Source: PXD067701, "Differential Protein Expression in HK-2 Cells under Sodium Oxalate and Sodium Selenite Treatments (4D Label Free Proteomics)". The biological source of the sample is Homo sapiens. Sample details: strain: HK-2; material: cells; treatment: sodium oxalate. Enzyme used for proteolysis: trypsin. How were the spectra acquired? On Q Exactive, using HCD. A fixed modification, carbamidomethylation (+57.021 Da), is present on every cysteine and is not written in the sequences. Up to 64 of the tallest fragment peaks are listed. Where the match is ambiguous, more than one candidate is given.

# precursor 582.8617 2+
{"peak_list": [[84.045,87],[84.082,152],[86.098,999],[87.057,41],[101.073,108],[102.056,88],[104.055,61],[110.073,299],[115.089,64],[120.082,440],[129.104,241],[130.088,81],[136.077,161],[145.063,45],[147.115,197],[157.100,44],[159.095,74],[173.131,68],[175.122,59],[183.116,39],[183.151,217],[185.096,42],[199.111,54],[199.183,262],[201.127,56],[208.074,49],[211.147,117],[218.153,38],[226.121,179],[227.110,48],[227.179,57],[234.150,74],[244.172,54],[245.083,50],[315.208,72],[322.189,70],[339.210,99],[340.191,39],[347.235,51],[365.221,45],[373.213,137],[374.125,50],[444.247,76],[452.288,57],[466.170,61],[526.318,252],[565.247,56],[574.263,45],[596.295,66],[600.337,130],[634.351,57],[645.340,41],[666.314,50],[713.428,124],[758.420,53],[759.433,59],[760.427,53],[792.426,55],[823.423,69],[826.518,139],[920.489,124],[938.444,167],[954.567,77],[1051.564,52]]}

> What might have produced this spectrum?
LPQLLGVAPEK [0.90]; alternatively IPQLIGVAPEK [0.10]

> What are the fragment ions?
84.05  imm(E-H2O)
84.08  imm(K-NH3)
86.10  imm(L/I)
101.07  imm(Q)
102.06  imm(E)
129.10  y1-H2O
130.09  y1-NH3
147.12  y1
183.15  a2
211.15  b2
339.21  b3
373.21  y3
444.25  y4
452.29  b4
526.32  y10++
600.34  y6
713.43  y7
826.52  y8
954.57  y9

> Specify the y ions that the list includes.
y1, y3, y4, y6, y7, y8, y9 and y10.

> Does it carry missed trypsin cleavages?
None were missed.

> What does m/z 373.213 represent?
At m/z 373.213: y3, corresponding to the last 3 residues (PEK), charge 1+.